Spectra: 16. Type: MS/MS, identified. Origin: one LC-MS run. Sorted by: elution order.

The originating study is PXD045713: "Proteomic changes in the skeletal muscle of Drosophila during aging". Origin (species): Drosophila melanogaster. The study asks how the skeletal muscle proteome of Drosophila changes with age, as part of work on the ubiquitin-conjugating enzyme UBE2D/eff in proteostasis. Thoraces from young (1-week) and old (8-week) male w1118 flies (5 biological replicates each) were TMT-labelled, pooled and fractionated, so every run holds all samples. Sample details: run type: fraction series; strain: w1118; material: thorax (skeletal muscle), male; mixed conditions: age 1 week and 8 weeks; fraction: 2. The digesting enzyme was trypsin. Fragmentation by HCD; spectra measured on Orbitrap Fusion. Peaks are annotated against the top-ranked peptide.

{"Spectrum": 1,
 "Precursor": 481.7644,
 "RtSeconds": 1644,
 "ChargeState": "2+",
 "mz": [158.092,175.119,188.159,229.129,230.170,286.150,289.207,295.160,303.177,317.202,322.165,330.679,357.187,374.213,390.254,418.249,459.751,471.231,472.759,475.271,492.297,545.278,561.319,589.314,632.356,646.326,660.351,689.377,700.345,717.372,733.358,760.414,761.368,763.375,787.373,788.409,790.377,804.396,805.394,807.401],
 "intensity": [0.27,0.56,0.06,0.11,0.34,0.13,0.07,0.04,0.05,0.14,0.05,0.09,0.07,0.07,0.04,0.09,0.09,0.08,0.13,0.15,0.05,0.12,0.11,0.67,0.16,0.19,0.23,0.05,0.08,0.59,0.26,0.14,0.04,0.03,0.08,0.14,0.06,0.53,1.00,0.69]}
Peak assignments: 175.119 is y1 +R | 303.177 is y3 +GA | 374.213 is y4 +A | 545.278 is y6 +GN | 646.326 is y7 +T | 317.202 is b1 +[TMT6plex]-S | 418.249 is b2 +T | 475.271 is b3 +G | 589.314 is b4 +N | 660.351 is b5 +A | 717.372 is b6 +G | 788.409 is b7 +A | 158.092 is y1-17 | 229.129 is y2-17 | 286.150 is y3-17 | 357.187 is y4-17 | 471.231 is y5-17 | 700.345 is b6-17 | 289.207 is a1 | 390.254 is a2 | 561.319 is a4 | 632.356 is a5 | 689.377 is a6 | 760.414 is a7 | 472.759 is parent-18^2 | 230.170 is intact tag
Peptide: [TMT6plex]-STGNAGAR 99%
Chemical formula: C35[13C]4H68N13[15N]O14
Theoretical neutral mass: 961.5144 Da
Matched intensity: 61%
From protein: Superoxide dismutase [Cu-Zn] (Sod1, P61851)
Protein's organism: Drosophila melanogaster

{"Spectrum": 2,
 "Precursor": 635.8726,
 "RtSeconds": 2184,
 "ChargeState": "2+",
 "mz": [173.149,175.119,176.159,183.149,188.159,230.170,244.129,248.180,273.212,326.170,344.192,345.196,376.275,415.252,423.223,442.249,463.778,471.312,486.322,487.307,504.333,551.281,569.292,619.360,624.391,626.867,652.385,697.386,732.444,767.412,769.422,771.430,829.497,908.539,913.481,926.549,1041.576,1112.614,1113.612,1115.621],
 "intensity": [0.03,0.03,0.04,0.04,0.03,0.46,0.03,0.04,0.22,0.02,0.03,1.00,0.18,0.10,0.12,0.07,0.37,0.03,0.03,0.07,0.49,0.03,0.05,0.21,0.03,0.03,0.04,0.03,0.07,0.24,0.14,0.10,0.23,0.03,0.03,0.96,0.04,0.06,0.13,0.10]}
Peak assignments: 376.275 is y1 +K[TMT6plex] | 504.333 is y2 +Q | 619.360 is y3 +D | 732.444 is y4 +I | 829.497 is y5 +P | 415.252 is y5^2 | 926.549 is y6 +P | 463.778 is y6^2 | 345.196 is b1 +[TMT6plex]-D | 442.249 is b2 +P | 652.385 is b4 +PI | 767.412 is b5 +D | 486.322 is y2-18 | 487.307 is y2-17 | 908.539 is y6-18 | 624.391 is a4 | 626.867 is parent-18^2 | 326.170 is int. PID | 423.223 is int. PPID | 551.281 is int. PPIDQ | 230.170 is intact tag
Peptide: [TMT6plex]-DPPIDQK[TMT6plex] 99%
Chemical formula: C51[13C]8H97N11[15N]2O17
Theoretical neutral mass: 1269.7334 Da
Matched intensity: 80%

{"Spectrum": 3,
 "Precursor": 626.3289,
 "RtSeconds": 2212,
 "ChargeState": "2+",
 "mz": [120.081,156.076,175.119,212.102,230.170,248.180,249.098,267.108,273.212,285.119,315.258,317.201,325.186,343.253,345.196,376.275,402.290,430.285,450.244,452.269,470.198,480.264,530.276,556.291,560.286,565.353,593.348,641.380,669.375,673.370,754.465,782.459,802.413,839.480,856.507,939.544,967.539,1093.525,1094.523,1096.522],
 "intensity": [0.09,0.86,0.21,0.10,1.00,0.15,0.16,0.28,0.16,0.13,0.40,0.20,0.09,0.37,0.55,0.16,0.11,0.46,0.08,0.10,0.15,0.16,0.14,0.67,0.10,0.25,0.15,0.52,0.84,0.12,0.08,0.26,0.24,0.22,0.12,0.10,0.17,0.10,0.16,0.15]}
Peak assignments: 175.119 is y1 +R | 450.244 is y3 +FQ | 560.286 is b3 +[TMT6plex]-NES | 673.370 is b4 +L | 802.413 is b5 +E | 120.081 is Imm-F | 230.170 is intact tag
Peptide: [TMT6plex]-NESLEFQR 90%
Chemical formula: C51[13C]4H87N14[15N]O18
Theoretical neutral mass: 1250.6458 Da
Matched intensity: 18%
From protein: Cytoplasmic aconitate hydratase (Irp-1A, Q9NFX3)
Protein's organism: Drosophila melanogaster

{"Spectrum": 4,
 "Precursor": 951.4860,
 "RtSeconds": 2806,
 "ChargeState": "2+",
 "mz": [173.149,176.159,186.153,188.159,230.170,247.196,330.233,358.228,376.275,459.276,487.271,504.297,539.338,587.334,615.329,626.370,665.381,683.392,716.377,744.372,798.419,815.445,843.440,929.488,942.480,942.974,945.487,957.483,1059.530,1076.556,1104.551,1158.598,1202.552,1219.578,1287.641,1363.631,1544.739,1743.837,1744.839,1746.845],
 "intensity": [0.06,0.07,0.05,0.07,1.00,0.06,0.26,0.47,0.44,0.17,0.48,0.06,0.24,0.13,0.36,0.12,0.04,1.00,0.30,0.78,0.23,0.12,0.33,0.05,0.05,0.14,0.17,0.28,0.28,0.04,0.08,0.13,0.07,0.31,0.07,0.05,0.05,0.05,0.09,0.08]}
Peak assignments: 376.275 is y1 +K[TMT6plex] | 539.338 is y2 +Y | 626.370 is y3 +S | 683.392 is y4 +G | 798.419 is y5 +D | 945.487 is y6 +F | 1059.530 is y7 +N | 1158.598 is y8 +V | 1287.641 is y9 +E | 1544.739 is y11 +EQ | 358.228 is b1 +[TMT6plex]-Q | 487.271 is b2 +E | 615.329 is b3 +Q | 744.372 is b4 +E | 843.440 is b5 +V | 957.483 is b6 +N | 1104.551 is b7 +F | 1219.578 is b8 +D | 1363.631 is b10 +GS | 665.381 is y4-18 | 1202.552 is b8-17 | 330.233 is a1 | 459.276 is a2 | 587.334 is a3 | 716.377 is a4 | 815.445 is a5 | 929.488 is a6 | 1076.556 is a7 | 942.480 is parent-18^2 | 942.974 is parent-17^2 | 230.170 is intact tag
Peptide: [TMT6plex]-QEQEVNFDGSYK[TMT6plex] 99%
Chemical formula: C78[13C]8H130N18[15N]2O28
Theoretical neutral mass: 1900.9573 Da
Matched intensity: 93%
From protein: Cuticular protein 49Aa (Cpr49Aa, A8DRW0)
Protein's organism: Drosophila melanogaster

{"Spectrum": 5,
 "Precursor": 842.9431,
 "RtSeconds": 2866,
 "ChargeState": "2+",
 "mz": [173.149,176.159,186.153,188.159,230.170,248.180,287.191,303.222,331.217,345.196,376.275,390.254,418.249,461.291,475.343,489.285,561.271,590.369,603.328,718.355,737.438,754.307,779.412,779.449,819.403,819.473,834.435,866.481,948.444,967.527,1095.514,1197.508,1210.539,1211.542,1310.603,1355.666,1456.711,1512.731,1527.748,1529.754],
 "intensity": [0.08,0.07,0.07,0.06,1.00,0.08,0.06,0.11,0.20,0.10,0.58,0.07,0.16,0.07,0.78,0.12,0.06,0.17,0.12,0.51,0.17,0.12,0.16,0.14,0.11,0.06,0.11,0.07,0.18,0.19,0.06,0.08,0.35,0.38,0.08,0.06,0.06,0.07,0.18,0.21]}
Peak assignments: 376.275 is y1 +K[TMT6plex] | 475.343 is y2 +V | 590.369 is y3 +D | 737.438 is y4 +F | 866.481 is y5 +E | 967.527 is y6 +T | 331.217 is b1 +[TMT6plex]-T | 418.249 is b2 +S | 489.285 is b3 +A | 603.328 is b4 +N | 718.355 is b5 +D | 819.403 is b6 +T | 948.444 is b7 +E | 1095.514 is b8 +F | 1210.539 is b9 +D | 303.222 is a1 | 390.254 is a2 | 461.291 is a3 | 834.435 is parent-17^2 | 230.170 is intact tag | 1211.542 is b9+i
Peptide: [TMT6plex]-TSANDTEFDVK[TMT6plex] 99%
Chemical formula: C67[13C]8H119N15[15N]2O26
Theoretical neutral mass: 1683.8721 Da
Matched intensity: 75%
From protein: Bent, isoform F (bt, D1YSG0)
Protein's organism: Drosophila melanogaster

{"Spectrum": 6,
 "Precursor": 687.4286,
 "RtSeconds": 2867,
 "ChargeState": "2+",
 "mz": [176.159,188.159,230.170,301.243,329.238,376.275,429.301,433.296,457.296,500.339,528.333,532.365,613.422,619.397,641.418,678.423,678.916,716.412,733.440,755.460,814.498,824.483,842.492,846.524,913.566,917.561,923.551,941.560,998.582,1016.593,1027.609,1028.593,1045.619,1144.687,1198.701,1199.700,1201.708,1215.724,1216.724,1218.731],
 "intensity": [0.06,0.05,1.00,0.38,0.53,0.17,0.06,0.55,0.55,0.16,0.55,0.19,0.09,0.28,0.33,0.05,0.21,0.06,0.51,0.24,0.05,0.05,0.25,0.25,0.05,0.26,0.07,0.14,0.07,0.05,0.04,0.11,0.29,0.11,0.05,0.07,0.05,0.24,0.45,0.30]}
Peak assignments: 376.275 is y1 +K[TMT6plex] | 433.296 is y2 +G | 532.365 is y3 +V | 619.397 is y4 +S | 733.440 is y5 +N | 846.524 is y6 +I | 917.561 is y7 +A | 1045.619 is y8 +Q | 329.238 is b1 +[TMT6plex]-V | 457.296 is b2 +Q | 528.333 is b3 +A | 641.418 is b4 +I | 755.460 is b5 +N | 842.492 is b6 +S | 941.560 is b7 +V | 998.582 is b8 +G | 716.412 is y5-17 | 1027.609 is y8-18 | 1028.593 is y8-17 | 824.483 is b6-18 | 923.551 is b7-18 | 301.243 is a1 | 429.301 is a2 | 500.339 is a3 | 613.422 is a4 | 814.498 is a6 | 913.566 is a7 | 678.423 is parent-18^2 | 678.916 is parent-17^2 | 230.170 is intact tag
Peptide: [TMT6plex]-VQAINSVGK[TMT6plex] 99%
Chemical formula: C55[13C]8H110N14[15N]2O17
Theoretical neutral mass: 1372.8444 Da
Matched intensity: 84%

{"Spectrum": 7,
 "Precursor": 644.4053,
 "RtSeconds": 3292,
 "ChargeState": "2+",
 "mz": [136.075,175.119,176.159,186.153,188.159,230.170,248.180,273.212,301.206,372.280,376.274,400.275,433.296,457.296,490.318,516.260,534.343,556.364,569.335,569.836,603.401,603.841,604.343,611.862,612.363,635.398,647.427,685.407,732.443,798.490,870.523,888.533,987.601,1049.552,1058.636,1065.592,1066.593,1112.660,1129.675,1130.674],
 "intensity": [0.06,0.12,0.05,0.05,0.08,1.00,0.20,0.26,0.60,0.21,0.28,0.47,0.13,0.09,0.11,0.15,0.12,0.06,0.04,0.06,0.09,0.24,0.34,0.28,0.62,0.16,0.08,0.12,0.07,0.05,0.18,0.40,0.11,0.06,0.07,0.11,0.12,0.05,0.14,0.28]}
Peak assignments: 376.274 is y1 +K[TMT6plex] | 490.318 is y2 +N | 603.401 is y3 +L | 732.443 is y4 +E | 888.533 is y6 +GV | 987.601 is y7 +V | 301.206 is b1 +[TMT6plex]-A | 400.275 is b2 +V | 457.296 is b3 +G | 556.364 is b4 +V | 685.407 is b5 +E | 798.490 is b6 +L | 870.523 is y6-18 | 273.212 is a1 | 372.280 is a2 | 635.398 is parent-18^2 | 230.170 is intact tag
Peptide: [TMT6plex]-AVGVELNK[TMT6plex] 99%
Chemical formula: C52[13C]8H104N12[15N]2O16
Theoretical neutral mass: 1286.7964 Da
Matched intensity: 55%
From protein: Glutathione S-transferase D1 (GstD1, P20432)
Protein's organism: Drosophila melanogaster

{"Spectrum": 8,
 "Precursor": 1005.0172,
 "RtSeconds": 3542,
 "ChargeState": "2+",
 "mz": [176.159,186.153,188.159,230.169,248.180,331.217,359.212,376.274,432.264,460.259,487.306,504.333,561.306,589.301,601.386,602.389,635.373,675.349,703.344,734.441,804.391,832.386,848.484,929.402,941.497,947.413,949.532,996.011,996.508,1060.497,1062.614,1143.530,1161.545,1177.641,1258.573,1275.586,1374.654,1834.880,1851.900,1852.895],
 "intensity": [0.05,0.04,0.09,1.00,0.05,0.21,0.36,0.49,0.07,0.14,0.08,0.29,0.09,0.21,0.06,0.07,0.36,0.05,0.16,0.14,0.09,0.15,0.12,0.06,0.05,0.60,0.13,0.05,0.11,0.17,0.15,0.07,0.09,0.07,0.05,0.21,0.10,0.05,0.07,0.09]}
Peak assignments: 376.274 is y1 +K[TMT6plex] | 504.333 is y2 +Q | 635.373 is y3 +M | 734.441 is y4 +V | 848.484 is y5 +N | 949.532 is y6 +T | 1062.614 is y7 +L | 1177.641 is y8 +D | 359.212 is b1 +[TMT6plex]-E | 460.259 is b2 +T | 589.301 is b3 +E | 703.344 is b4 +N | 832.386 is b5 +E | 947.413 is b6 +D | 1060.497 is b7 +L | 1161.545 is b8 +T | 1275.586 is b9 +N | 1374.654 is b10 +V | 487.306 is y2-17 | 929.402 is b6-18 | 1143.530 is b8-18 | 331.217 is a1 | 432.264 is a2 | 561.306 is a3 | 675.349 is a4 | 804.391 is a5 | 996.011 is parent-18^2 | 996.508 is parent-17^2 | 230.169 is intact tag
Peptide: [TMT6plex]-ETENEDLTNVMQK[TMT6plex] 99%
Chemical formula: C78[13C]8H143N19[15N]2O31S
Theoretical neutral mass: 2008.0189 Da
Matched intensity: 90%
From protein: GH01576p (msk, Q86NK4)
Protein's organism: Drosophila melanogaster

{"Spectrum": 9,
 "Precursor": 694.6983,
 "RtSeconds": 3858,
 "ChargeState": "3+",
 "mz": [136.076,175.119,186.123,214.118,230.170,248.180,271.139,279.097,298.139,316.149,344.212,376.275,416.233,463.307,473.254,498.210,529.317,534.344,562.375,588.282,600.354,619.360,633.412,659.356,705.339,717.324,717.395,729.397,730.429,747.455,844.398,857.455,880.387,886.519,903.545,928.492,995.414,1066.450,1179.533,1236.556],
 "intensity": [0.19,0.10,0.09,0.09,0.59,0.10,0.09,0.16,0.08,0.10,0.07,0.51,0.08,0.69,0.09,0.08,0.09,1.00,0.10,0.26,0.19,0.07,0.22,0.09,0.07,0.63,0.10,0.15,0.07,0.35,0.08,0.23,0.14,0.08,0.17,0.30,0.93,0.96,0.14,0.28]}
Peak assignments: 376.275 is y1 +K[TMT6plex] | 463.307 is y2 +S | 534.344 is y3 +A | 633.412 is y4 +V | 747.455 is y5 +N | 903.545 is y7 +GV | 473.254 is b2 +[TMT6plex]-QD | 588.282 is b3 +D | 717.324 is b4 +E | 880.387 is b5 +Y | 995.414 is b6 +D | 1066.450 is b7 +A | 1179.533 is b8 +I | 1236.556 is b9 +G | 730.429 is y5-17 | 886.519 is y7-17 | 186.123 is int. VN-28 | 214.118 is int. VN | 271.139 is int. GVN | 279.097 is int. YD | 136.076 is Imm-Y | 230.170 is intact tag
Peptide: [TMT6plex]-QDDEYDAIGVNVASK[TMT6plex] 99%
Chemical formula: C84[13C]8H146N20[15N]2O32
Theoretical neutral mass: 2081.0683 Da
Matched intensity: 79%

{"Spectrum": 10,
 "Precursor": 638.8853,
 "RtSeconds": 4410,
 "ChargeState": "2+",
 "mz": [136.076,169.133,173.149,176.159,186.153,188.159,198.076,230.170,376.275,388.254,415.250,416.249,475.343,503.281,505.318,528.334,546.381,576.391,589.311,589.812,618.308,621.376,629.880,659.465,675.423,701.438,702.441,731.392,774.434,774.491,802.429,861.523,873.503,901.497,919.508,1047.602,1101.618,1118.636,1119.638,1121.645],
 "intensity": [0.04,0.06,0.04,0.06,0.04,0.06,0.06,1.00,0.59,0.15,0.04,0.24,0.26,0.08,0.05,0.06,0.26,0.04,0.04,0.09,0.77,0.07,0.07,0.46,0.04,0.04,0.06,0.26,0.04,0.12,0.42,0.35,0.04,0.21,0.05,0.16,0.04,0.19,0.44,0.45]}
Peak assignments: 376.275 is y1 +K[TMT6plex] | 475.343 is y2 +V | 546.381 is y3 +A | 659.465 is y4 +L | 774.491 is y5 +D | 861.523 is y6 +S | 416.249 is b1 +[TMT6plex]-W | 503.281 is b2 +S | 618.308 is b3 +D | 731.392 is b4 +L | 802.429 is b5 +A | 901.497 is b6 +V | 388.254 is a1 | 774.434 is a5 | 873.503 is a6 | 629.880 is parent-18^2 | 230.170 is intact tag
Peptide: [TMT6plex]-WSDLAVK[TMT6plex] 99%
Chemical formula: C54[13C]8H99N11[15N]2O15
Theoretical neutral mass: 1275.7593 Da
Matched intensity: 71%
From protein: T-complex protein 1 subunit gamma (CCT3, P48605)
Protein's organism: Drosophila melanogaster

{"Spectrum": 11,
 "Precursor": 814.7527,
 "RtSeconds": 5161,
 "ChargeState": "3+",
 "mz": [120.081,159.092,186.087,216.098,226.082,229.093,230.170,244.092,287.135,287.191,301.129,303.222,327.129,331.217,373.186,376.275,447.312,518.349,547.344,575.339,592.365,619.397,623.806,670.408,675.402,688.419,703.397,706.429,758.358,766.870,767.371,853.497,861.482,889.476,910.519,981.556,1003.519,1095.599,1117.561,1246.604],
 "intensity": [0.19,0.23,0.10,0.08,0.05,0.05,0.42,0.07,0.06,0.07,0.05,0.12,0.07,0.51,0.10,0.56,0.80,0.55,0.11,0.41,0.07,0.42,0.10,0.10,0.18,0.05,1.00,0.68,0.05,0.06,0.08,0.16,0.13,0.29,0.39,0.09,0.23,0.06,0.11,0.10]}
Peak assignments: 376.275 is y1 +K[TMT6plex] | 447.312 is y2 +A | 518.349 is y3 +A | 619.397 is y4 +T | 706.429 is y5 +S | 853.497 is y6 +F | 910.519 is y7 +G | 981.556 is y8 +A | 1095.599 is y9 +N | 331.217 is b1 +[TMT6plex]-T | 575.339 is b3 +PF | 703.397 is b4 +Q | 889.476 is b5 +W | 1003.519 is b6 +N | 1117.561 is b7 +N | 1246.604 is b8 +E | 688.419 is y5-18 | 303.222 is a1 | 547.344 is a3 | 675.402 is a4 | 861.482 is a5 | 186.087 is int. NA | 216.098 is int. TN | 226.082 is int. NE-18 | 229.093 is int. NN | 244.092 is int. NE | 287.135 is int. TNA | 301.129 is int. WN | 373.186 is int. PFQ | 120.081 is Imm-F | 159.092 is Imm-W | 230.170 is intact tag
Peptide: [TMT6plex]-TPFQWNNETNAGFSTAAK[TMT6plex] 99%
Chemical formula: C104[13C]8H166N26[15N]2O33
Theoretical neutral mass: 2441.2381 Da
Matched intensity: 93%

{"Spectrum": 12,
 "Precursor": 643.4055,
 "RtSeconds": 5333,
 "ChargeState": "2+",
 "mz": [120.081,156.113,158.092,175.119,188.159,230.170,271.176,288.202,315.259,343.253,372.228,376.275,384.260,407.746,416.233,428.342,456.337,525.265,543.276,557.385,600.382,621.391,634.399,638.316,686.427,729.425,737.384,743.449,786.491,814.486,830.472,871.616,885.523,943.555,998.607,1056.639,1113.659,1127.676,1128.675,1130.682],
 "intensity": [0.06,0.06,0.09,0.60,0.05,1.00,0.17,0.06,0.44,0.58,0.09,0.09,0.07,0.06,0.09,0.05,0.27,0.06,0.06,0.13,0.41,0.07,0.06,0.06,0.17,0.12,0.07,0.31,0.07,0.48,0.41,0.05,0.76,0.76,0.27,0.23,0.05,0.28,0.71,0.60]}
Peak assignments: 175.119 is y1 +R | 288.202 is y2 +L | 600.382 is y6 | 729.425 is y7 +E | 830.472 is y8 +T | 943.555 is y9 +I | 343.253 is b1 +[TMT6plex]-I | 456.337 is b2 +I | 557.385 is b3 +T | 686.427 is b4 +E | 743.449 is b5 +G | 814.486 is b6 +A | 885.523 is b7 +A | 998.607 is b8 +L | 158.092 is y1-17 | 271.176 is y2-17 | 384.260 is y3-17 | 315.259 is a1 | 428.342 is a2 | 786.491 is a6 | 634.399 is parent-18^2 | 230.170 is intact tag
Peptide: [TMT6plex]-IITEGAALLR 99%
Chemical formula: C55[13C]4H105N14[15N]O16
Theoretical neutral mass: 1284.7968 Da
Matched intensity: 73%
From protein: Serine/threonine-protein phosphatase 2B catalytic subunit 1 (CanA1, P48456)
Protein's organism: Drosophila melanogaster

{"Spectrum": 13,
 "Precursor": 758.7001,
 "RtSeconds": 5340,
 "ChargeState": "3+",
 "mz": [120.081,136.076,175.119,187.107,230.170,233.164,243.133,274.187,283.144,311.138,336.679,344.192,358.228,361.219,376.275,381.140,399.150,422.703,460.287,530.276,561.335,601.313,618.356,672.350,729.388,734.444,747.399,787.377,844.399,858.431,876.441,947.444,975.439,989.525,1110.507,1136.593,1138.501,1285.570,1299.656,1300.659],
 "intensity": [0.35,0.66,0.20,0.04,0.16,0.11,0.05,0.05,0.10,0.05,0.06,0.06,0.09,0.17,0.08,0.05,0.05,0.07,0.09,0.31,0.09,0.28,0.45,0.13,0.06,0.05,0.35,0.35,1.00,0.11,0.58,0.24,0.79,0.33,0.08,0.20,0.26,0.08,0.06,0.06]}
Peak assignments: 175.119 is y1 +R | 274.187 is y2 +V | 361.219 is y3 +S | 460.287 is y4 +V | 561.335 is y5 +T | 618.356 is y6 +G | 747.399 is y7 +E | 876.441 is y8 +E | 989.525 is y9 +I | 1136.593 is y10 +F | 1299.656 is y11 +Y | 358.228 is b1 +[TMT6plex]-Q | 530.276 is b3 +GD | 601.313 is b4 +A | 672.350 is b5 +A | 787.377 is b6 +D | 844.399 is b7 +G | 975.439 is b8 +M | 1138.501 is b9 +Y | 1285.570 is b10 +F | 344.192 is y3-17 | 729.388 is y7-18 | 858.431 is y8-18 | 947.444 is a8 | 1110.507 is a9 | 187.107 is int. VS | 243.133 is int. IE | 283.144 is int. YF-28 | 311.138 is int. YF | 120.081 is Imm-F | 136.076 is Imm-Y | 230.170 is intact tag | 1300.659 is y11+i
Peptide: [TMT6plex]-QGDAADGMYFIEEGTVSVR 99%
Chemical formula: C95[13C]4H153N24[15N]O34S
Theoretical neutral mass: 2273.0837 Da
Matched intensity: 94%
From protein: cAMP-dependent protein kinase type II regulatory subunit (Pka-R2, P81900)
Protein's organism: Drosophila melanogaster

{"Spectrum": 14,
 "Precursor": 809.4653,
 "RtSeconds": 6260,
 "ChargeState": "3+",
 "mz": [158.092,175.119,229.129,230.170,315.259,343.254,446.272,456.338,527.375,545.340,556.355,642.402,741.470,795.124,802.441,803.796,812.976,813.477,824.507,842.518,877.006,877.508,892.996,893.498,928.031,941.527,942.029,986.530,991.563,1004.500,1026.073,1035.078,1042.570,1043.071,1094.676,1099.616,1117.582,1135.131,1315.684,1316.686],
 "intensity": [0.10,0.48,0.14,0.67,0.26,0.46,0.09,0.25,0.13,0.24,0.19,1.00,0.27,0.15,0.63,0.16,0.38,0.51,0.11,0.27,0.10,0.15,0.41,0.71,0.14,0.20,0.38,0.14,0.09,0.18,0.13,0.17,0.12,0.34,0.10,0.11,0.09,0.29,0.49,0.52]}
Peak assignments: 175.119 is y1 +R | 446.272 is y4 +SLA | 545.340 is y5 +V | 802.441 is y7 +QE | 1004.500 is y9 +SD | 1117.582 is y10 +L | 1315.684 is y12 +PT | 892.996 is y16^2 | 1042.570 is y19^2 +LAD | 343.254 is b1 +[TMT6plex]-L | 456.338 is b2 +L | 527.375 is b3 +A | 642.402 is b4 +D | 741.470 is b5 +V | 842.518 is b6 +T | 556.355 is b8^2 +LR | 812.976 is b13^2 | 877.006 is b14^2 +Q | 941.527 is b15^2 +E | 158.092 is y1-17 | 229.129 is y2-17 | 824.507 is b6-18 | 1094.676 is b8-17 | 1026.073 is b17-17^2 | 315.259 is a1 | 803.796 is parent-17^3 | 230.170 is intact tag | 813.477 is b13^2+i | 877.508 is b14^2+i | 893.498 is y16^2+i | 942.029 is b15^2+i | 1316.686 is y12+i
Peptide: [TMT6plex]-LLADVTLRPTLSDQEVSLAR 99%
Chemical formula: C103[13C]4H185N28[15N]O34
Theoretical neutral mass: 2425.3743 Da
Matched intensity: 87%
From protein: Mitochondrial-processing peptidase subunit alpha (Mppa, Q7K3W2)
Protein's organism: Drosophila melanogaster

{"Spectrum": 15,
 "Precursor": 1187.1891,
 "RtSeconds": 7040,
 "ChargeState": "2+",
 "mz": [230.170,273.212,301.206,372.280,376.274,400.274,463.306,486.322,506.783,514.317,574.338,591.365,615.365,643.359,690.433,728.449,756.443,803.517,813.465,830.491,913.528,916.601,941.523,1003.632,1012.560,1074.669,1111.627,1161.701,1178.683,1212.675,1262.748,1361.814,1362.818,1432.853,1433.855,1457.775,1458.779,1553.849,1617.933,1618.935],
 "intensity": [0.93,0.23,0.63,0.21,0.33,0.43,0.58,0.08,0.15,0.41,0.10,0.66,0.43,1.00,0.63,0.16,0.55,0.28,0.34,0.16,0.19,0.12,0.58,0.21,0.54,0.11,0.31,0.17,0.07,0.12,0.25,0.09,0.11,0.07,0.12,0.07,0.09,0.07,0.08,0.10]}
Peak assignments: 376.274 is y1 +K[TMT6plex] | 463.306 is y2 +S | 591.365 is y3 +Q | 690.433 is y4 +V | 803.517 is y5 +I | 916.601 is y6 +L | 1003.632 is y7 +S | 1074.669 is y8 +A | 1161.701 is y9 +S | 1262.748 is y10 +T | 1361.814 is y11 +V | 1432.853 is y12 +A | 1617.933 is y14 +GQ | 301.206 is b1 +[TMT6plex]-A | 400.274 is b2 +V | 514.317 is b3 +N | 643.359 is b4 +E | 756.443 is b5 +L | 813.465 is b6 +G | 941.523 is b7 +Q | 1012.560 is b8 +A | 1111.627 is b9 +V | 1212.675 is b10 +T | 1457.775 is b13 +SAS | 574.338 is y3-17 | 273.212 is a1 | 372.280 is a2 | 486.322 is a3 | 615.365 is a4 | 728.449 is a5 | 913.528 is a7 | 1178.683 is parent-17^2 | 230.170 is intact tag | 1362.818 is y11+i | 1433.855 is y12+i | 1458.779 is b13+i | 1618.935 is y14+i
Peptide: [TMT6plex]-AVNELGQAVTSASLIVQSK[TMT6plex] 99%
Chemical formula: C98[13C]8H183N25[15N]2O33
Theoretical neutral mass: 2372.3681 Da
Matched intensity: 97%
From protein: Titin (sls, Q9I7U4)
Protein's organism: Drosophila melanogaster

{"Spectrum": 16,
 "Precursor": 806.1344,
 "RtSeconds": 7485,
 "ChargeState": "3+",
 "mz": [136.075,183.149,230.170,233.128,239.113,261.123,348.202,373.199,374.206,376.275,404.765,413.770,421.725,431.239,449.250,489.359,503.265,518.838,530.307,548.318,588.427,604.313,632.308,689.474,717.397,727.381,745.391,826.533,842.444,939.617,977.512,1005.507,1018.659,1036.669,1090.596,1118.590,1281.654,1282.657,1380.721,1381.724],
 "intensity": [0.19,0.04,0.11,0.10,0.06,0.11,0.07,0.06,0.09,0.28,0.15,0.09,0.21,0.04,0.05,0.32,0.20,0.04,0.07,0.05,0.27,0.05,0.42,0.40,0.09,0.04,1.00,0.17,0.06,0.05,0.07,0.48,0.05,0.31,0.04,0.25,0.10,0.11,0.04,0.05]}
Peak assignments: 376.275 is y1 +K[TMT6plex] | 489.359 is y2 +I | 588.427 is y3 +V | 689.474 is y4 +T | 826.533 is y5 +H | 413.770 is y5^2 | 939.617 is y6 +L | 1036.669 is y7 +P | 518.838 is y7^2 | 503.265 is b3 +[TMT6plex]-SAD | 632.308 is b4 +E | 745.391 is b5 +L | 842.444 is b6 +P | 1005.507 is b7 +Y | 1118.590 is b8 +L | 1281.654 is b9 +Y | 1380.721 is b10 +V | 404.765 is y5-18^2 | 1018.659 is y7-18 | 727.381 is b5-18 | 604.313 is a4 | 717.397 is a5 | 977.512 is a7 | 1090.596 is a8 | 233.128 is int. PY-28 | 239.113 is int. HT | 261.123 is int. PY | 348.202 is int. PLH | 374.206 is int. LPY | 449.250 is int. PLHT | 548.318 is int. PLHTV | 136.075 is Imm-Y | 230.170 is intact tag | 1282.657 is b9+i | 1381.724 is b10+i
Peptide: [TMT6plex]-SADELPYLYVPLHTVIK[TMT6plex] 99%
Chemical formula: C109[13C]8H184N22[15N]2O30
Theoretical neutral mass: 2415.3819 Da
Matched intensity: 93%